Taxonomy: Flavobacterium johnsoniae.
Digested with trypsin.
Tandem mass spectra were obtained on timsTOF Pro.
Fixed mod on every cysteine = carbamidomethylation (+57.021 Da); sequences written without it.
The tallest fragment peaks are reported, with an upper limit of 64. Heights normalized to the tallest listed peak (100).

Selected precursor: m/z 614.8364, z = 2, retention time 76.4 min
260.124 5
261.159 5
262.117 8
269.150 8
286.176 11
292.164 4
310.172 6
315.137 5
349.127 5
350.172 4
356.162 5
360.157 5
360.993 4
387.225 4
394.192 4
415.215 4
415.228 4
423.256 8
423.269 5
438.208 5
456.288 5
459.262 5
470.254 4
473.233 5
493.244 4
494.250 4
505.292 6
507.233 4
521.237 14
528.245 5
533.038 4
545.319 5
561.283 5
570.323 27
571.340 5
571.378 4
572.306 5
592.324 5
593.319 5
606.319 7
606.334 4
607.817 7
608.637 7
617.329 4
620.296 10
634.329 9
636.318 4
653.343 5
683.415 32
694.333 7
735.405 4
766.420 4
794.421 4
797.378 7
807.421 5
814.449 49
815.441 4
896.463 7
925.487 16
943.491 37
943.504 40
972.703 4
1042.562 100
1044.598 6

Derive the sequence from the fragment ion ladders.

The neutral mass is 1227.658 Da for the 2+ precursor at m/z 614.8364.

In the y series, reading runs from the C-terminus and begins at water plus a proton (19.018):
y2 310.172: +291.154 = a gap that may be K + Y (this step gives no order)
y3 423.256: +113.084 = L/I
y4 570.323: +147.067 = F
y5 683.415: +113.092 = L/I
y6 814.449: +131.034 = M
y7 943.491: +129.042 = E
y8 1042.562: +99.071 = V
Spacing between the final y ion and MH+: 186.10 = a gap that may be S + V (this step gives no order)

b series, N-terminal end first, starting from the mass of a proton (1.007):
b? 286.176: +285.169 = residues not identified by this step
b? 415.215: +129.039 = E

What the steps support is <gap 186.10>VEMLFL<gap 291.154>; they leave the rest open. Each L may be isoleucine.

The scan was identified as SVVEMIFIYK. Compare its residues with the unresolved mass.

Gap 186.10 -> SV (186.100)
Gap 291.154 -> YK (291.158)
The peptide's calculated mass is 1227.657 Da.

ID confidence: very strong
Ion assignments:
mz,ion
261.159,internal IF
286.176,b3
292.164,y2-H2O
310.172,y2
360.157,internal VEM
387.225,a4
415.215,b4
423.256,y3
521.237,internal EMIF
528.245,b5-H2O
570.323,y4
606.319,p-NH3^2
683.415,y5
814.449,y6
925.487,y7-H2O
943.491,y7
1042.562,y8